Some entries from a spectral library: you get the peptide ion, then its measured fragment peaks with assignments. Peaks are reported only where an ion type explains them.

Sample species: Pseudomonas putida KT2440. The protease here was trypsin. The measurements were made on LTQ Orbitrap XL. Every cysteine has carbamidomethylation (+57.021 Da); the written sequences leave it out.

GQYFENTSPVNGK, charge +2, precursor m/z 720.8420
<pre>
1. m/z = 129.1020 i = 20 ion = y1-H2O
2. m/z = 130.0862 i = 13 ion = y1-NH3
3. m/z = 136.0759 i = 22 ion = Y immonium
4. m/z = 147.1124 i = 3 ion = y1
5. m/z = 169.0605 i = 23 ion = b2-NH3
6. m/z = 186.0874 i = 100 ion = b2
7. m/z = 204.1335 i = 7 ion = y2
8. m/z = 283.1434 i = 21 ion = YF-CO internal
9. m/z = 311.1381 i = 3 ion = YF internal
10. m/z = 318.1761 i = 19 ion = y3
11. m/z = 349.1500 i = 28 ion = b3
12. m/z = 514.2986 i = 43 ion = y5
13. m/z = 601.3299 i = 20 ion = y6
14. m/z = 702.3792 i = 11 ion = y7
15. m/z = 816.4255 i = 20 ion = y8
16. m/z = 945.4656 i = 27 ion = y9
17. m/z = 1092.5420 i = 22 ion = y10
18. m/z = 1255.5968 i = 13 ion = y11
</pre>
Conf.: 99%

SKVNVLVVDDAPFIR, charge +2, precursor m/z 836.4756
<pre>
1. m/z = 214.1191 i = 12 ion = VN internal
2. m/z = 216.1336 i = 39 ion = b2
3. m/z = 297.1903 i = 14 ion = b3-H2O
4. m/z = 313.1860 i = 15 ion = VNV internal
5. m/z = 315.2011 i = 25 ion = b3
6. m/z = 528.3093 i = 23 ion = b5
7. m/z = 603.3618 i = 51 ion = y5
8. m/z = 641.4003 i = 13 ion = b6
9. m/z = 718.3842 i = 12 ion = y6
10. m/z = 740.4682 i = 13 ion = b7
11. m/z = 833.4103 i = 17 ion = y7
12. m/z = 932.4820 i = 62 ion = y8
13. m/z = 1031.5486 i = 78 ion = y9
14. m/z = 1144.6316 i = 100 ion = y10
15. m/z = 1243.7004 i = 14 ion = y11
16. m/z = 1357.7531 i = 46 ion = y12
17. m/z = 1456.8119 i = 21 ion = y13
</pre>
Conf.: 99%